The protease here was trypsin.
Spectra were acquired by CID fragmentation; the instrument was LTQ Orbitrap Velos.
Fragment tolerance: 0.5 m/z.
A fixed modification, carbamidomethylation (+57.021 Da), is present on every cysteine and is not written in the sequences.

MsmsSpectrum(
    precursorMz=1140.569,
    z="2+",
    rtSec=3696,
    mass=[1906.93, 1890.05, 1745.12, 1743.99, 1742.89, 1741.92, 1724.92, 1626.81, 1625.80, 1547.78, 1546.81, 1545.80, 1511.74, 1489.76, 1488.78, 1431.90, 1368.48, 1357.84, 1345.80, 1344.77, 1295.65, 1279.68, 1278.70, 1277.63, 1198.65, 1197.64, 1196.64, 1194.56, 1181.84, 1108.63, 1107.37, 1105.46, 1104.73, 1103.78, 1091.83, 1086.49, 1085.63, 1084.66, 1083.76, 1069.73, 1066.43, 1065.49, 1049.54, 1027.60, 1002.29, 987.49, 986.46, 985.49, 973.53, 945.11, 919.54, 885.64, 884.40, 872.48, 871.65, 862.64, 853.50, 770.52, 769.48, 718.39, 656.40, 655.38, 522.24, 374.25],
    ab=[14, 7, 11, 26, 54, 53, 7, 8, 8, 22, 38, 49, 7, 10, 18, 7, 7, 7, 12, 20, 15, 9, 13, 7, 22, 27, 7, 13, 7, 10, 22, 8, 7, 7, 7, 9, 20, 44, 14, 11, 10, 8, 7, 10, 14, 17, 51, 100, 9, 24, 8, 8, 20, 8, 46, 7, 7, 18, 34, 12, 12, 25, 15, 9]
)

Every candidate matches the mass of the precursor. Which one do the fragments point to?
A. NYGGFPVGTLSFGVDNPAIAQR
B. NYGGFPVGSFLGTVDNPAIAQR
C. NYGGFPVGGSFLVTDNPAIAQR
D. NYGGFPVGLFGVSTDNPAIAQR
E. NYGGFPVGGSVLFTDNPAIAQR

C fits best. Matched b and y ions stand at 15 for A, 17 for B, 22 for C, 17 for D and 19 for E.

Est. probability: 0.99
Annotation: 374.25 is y3; 655.38 is y6; 769.48 is y7; 884.40 is y8; 985.49 is y9; 1084.66 is y10; 1197.64 is y11; 1344.77 is y12; 1431.90 is y13; 1488.78 is y14; 1545.80 is y15; 1741.92 is y17; 871.65 is y17++; 945.11 is y18++; 973.53 is y19++; 1002.29 is y20++; 1083.76 is y21++; 1196.64 is b12; 1295.65 is b13; 1511.74 is b15; 1625.80 is b16; 1906.93 is b19; 1724.92 is y17-NH3; 862.64 is y17-H2O++; 522.24 is b5-NH3; 718.39 is b7-NH3; 919.54 is b10-NH3; 1065.49 is b11-H2O; 1066.43 is b11-NH3; 1277.63 is b13-H2O; 1278.70 is b13-NH3; 1890.05 is b19-NH3; 656.40 is y6 isotope; 770.52 is y7 isotope; 986.46 is y9 isotope; 1085.63 is y10 isotope; 1198.65 is y11 isotope; 1279.68 is b13-NH3 isotope; 1345.80 is y12 isotope; 1489.76 is y14 isotope; 1546.81 is y15 isotope; 1742.89 is y17 isotope